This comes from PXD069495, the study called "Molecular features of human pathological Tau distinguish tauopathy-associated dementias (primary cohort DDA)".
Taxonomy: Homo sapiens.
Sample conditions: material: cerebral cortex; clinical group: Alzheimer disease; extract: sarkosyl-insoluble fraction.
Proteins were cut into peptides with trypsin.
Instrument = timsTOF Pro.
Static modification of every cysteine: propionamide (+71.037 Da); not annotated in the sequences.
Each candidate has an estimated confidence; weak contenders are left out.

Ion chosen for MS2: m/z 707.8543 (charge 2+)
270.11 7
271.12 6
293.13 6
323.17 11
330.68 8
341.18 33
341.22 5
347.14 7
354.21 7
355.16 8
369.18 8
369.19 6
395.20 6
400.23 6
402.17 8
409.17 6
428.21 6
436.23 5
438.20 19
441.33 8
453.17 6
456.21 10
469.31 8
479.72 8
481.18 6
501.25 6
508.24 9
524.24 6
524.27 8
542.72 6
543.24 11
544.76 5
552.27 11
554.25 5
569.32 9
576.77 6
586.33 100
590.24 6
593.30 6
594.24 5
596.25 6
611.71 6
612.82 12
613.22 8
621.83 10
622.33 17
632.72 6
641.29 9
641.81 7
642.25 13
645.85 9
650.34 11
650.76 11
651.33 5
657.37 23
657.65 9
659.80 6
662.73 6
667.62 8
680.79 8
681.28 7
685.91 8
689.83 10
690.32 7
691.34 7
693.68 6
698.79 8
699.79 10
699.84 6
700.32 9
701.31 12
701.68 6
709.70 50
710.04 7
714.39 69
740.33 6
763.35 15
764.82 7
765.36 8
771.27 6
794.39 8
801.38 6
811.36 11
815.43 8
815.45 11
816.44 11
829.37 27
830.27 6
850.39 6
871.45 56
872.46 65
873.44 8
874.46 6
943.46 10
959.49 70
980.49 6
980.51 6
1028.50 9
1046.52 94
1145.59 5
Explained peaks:
mz,ion
586.33,y6
657.37,y7
714.39,y8
815.45,y9
872.46,y10
959.49,y11
1046.52,y12
1145.59,y13
621.83,y14(2+)
650.34,y15(2+)
270.11,b3
369.18,b4
456.21,b5
543.24,b6
701.31,b8
829.37,b10
612.82,y14-18(2+)
438.20,b5-18
740.33,b9-18
811.36,b10-18
341.18,a4
428.21,a5
801.38,a10
816.44,y9 M+1
Plausible peptides:
* N(deam)GPVSSGTGAPGSLGR (firm, 98%)
Modified residues: deamidation on N1
Chemical formula: C57H95N19O23
Mass error: +6.5 ppm
Bond coverage: 10 of 15
Protein match: G protein-regulated inducer of neurite outgrowth 1 (GPRIN1, Q7Z2K8)
Position in protein: 329-344
Precursor neutral mass: 1413.694 Da
Stretches of unproven order: P11-R16